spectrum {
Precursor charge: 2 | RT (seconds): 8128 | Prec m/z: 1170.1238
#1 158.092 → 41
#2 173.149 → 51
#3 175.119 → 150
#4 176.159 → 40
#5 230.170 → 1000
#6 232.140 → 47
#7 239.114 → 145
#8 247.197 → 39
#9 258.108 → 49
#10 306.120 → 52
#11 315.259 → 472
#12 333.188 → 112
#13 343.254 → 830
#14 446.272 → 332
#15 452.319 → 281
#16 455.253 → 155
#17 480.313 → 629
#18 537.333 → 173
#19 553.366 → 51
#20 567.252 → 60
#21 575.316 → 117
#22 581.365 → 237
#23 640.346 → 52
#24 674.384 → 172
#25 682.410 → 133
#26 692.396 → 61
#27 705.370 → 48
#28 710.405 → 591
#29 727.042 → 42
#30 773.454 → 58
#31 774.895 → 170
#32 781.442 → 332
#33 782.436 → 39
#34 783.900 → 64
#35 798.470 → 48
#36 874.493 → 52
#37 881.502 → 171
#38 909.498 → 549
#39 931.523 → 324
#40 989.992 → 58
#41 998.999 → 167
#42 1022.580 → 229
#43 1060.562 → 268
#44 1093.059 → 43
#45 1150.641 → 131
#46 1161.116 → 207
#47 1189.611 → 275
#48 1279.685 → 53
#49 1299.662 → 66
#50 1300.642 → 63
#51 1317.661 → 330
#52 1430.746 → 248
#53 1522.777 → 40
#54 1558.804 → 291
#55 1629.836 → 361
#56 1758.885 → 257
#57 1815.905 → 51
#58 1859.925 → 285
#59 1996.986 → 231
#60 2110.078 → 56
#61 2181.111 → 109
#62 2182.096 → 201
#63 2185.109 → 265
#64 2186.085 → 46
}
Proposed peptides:
1) [TMT6plex]-LHTEAQIQEEGTVVELTGR, 99%
Mods: a TMT 6/10/11-plex tag on the N-terminus | Theoretical neutral mass: 2338.2331 Da | Precursor mass error: -0.0 ppm | Intensity explained: 87% | From protein: Alpha-2-macroglobulin (A2M, P01023) | Location: 320-338
Explained peaks: y1 = 175.119, y2 = 232.140, y3 = 333.188, y4 = 446.272, y5 = 575.316, y6 = 674.384, y7 = 773.454, y8 = 874.493, y9 = 931.523, y10 = 1060.562, y11 = 1189.611, y12 = 1317.661, y13 = 1430.746, y14 = 1558.804, y15 = 1629.836, y16 = 1758.885, y17 = 1859.925, y18 = 1996.986, y18²⁺ = 998.999, b1 = 343.254, b2 = 480.313, b3 = 581.365, b4 = 710.405, b5 = 781.442, b6 = 909.498, b7 = 1022.580, b8 = 1150.641, b9 = 1279.685, b9²⁺ = 640.346, b12²⁺ = 783.900, y1-NH3 = 158.092, y12-H2O = 1299.662, y12-NH3 = 1300.642, y18-H2O²⁺ = 989.992, b4-H2O = 692.396, b12-H2O²⁺ = 774.895, a1 = 315.259, a2 = 452.319, a3 = 553.366, a4 = 682.410, a6 = 881.502, precursor-H2O²⁺ = 1161.116, internal HT = 239.114, internal QE = 258.108, whole tag = 230.170

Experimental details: Sample species: Homo sapiens. The sample: material: lung tissue; clinical group: never-smoker lung adenocarcinoma without EGFR or ALK alteration; extract: tryptic peptides, high-pH reversed-phase fraction, global proteome; fraction: 21. Peptides were produced with trypsin as the protease. The instrument in this experiment was Q Exactive; ions were fragmented by HCD.